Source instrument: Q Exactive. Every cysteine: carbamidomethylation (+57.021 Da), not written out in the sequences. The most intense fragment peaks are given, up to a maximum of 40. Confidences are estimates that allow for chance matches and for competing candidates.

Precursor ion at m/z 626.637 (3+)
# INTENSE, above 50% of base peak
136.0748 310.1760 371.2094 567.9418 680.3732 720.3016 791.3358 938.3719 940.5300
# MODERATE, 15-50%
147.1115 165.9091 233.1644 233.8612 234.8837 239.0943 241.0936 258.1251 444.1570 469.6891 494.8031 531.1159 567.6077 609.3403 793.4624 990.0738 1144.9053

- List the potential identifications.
  LPCGEYAM(+15.99)FIAWLYK [0.99]

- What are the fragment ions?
  y1	147.1115
y2	310.1760
y4	609.3403
y5	680.3732
y6	793.4624
y7	940.5300
b6	720.3016
b7	791.3358
b8	938.3719
int AW	258.1251
int IAW	371.2094
int PCGE	444.1570
imm. Y	136.0748

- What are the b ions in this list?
  b6, b7 and b8.